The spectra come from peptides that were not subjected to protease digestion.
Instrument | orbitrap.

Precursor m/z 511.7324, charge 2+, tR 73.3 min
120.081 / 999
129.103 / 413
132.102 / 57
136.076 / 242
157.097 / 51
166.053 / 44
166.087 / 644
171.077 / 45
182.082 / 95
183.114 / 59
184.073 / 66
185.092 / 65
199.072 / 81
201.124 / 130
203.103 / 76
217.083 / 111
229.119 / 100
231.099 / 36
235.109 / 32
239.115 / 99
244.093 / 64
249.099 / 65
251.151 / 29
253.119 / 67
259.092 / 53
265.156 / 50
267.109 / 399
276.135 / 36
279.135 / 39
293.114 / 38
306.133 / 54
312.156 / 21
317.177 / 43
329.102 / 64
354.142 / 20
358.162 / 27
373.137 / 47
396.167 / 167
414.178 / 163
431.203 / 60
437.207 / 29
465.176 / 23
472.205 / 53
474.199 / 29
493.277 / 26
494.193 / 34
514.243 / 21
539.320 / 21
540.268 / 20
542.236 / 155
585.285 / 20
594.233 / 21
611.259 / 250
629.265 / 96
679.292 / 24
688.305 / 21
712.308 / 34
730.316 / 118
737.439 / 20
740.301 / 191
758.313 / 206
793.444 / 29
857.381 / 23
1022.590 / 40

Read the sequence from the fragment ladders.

Converting the precursor at m/z 511.7324 (2+) to neutral mass gives 1021.450 Da.

b series, N-terminal residue first, counted from a proton (1.007):
b2 267.109: +266.102 = a gap (could be E + H, in either order)
b3 414.178: +147.069 = F
b4 542.236: +128.058 = Q
b5 629.265: +87.029 = S
b6 758.313: +129.048 = E
b7 857.381: +99.068 = V
The whole peptide (MH+ - H2O) lies 147.07 above the last b ion, matching F

These steps get as far as <gap 266.102>FQSEVF, leaving the gaps open.

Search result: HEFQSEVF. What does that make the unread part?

266.102 Da is HE, whose residues add up to 266.102.
Whole peptide: calculated 1021.451 Da, measured 1021.450.

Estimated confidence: confident, 99%
Matched peaks: Imm-F = 120.081 | y1+ = 166.087 | internal SE-H2O = 199.072 | internal EV-CO = 201.124 | internal SE = 217.083 | internal EV = 229.119 | a2+ = 239.115 | b2-H2O+ = 249.099 | y2+ = 265.156 | b2+ = 267.109 | internal FQ = 276.135 | b5-H2O++ = 306.133 | b3-H2O+ = 396.167 | b3+ = 414.178 | a4+ = 514.243 | b4+ = 542.236 | b5-H2O+ = 611.259 | b5+ = 629.265 | a6+ = 730.316 | b6-H2O+ = 740.301 | b6+ = 758.313 | b7+ = 857.381